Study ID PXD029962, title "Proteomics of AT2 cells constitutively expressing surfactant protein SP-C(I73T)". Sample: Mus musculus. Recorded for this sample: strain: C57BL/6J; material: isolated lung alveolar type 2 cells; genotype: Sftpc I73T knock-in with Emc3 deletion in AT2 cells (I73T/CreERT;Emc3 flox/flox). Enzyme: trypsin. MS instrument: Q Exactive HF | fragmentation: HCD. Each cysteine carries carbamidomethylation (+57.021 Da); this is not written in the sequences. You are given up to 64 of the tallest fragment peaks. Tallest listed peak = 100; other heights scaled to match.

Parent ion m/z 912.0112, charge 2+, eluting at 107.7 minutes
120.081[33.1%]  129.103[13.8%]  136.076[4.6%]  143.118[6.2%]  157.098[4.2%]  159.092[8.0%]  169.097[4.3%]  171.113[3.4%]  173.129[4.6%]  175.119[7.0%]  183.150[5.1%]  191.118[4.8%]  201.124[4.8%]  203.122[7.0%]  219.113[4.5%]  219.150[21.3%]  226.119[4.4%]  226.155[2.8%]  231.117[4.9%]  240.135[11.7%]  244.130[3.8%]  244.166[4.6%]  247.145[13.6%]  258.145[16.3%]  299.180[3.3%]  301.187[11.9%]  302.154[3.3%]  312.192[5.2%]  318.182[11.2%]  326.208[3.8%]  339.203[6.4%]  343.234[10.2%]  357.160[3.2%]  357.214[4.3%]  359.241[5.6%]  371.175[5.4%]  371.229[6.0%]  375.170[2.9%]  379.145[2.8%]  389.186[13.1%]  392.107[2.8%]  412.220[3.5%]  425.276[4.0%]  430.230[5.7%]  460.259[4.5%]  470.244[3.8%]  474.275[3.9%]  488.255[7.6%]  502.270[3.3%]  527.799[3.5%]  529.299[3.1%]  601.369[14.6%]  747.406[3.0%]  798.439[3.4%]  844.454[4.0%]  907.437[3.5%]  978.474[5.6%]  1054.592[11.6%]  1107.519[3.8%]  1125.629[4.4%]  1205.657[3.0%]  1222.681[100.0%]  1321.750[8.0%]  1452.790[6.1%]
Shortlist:
- LSGIMVPAPIQDLEALR (confidence 99%)
Chemical formula: C81H139N21O24S
Calculated mass: 1822.0023 Da
Precursor mass error: +3.1 ppm
Backbone bonds with an ion: 11 of 16
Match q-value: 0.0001
Protein: Ataxin-10 (Atxn10, P28658)
Protein positions: 11-27
Protein's organism: Mus musculus
Order not shown by the fragments: L1-S2, P9-I10, Q11-D12, L13-E14, A15-L16
Explained peaks:
ion	m/z
y11	1222.681
b3	258.145
y5	601.369
internal SGIM	389.186
b3-H2O	240.135
y9	1054.592
a4	343.234
y12	1321.750
y1	175.119
internal MV-CO	203.122
internal PIQ	339.203
internal GI-CO	143.118
y13	1452.790
b4	371.229
y3	359.241
internal MV	231.117
b2	201.124
a2	173.129
y10	1125.629
internal PA	169.097
y7	844.454
a5	474.275
y9 2+	527.799
internal GI	171.113
internal GIM	302.154
b5	502.270
y11-NH3	1205.657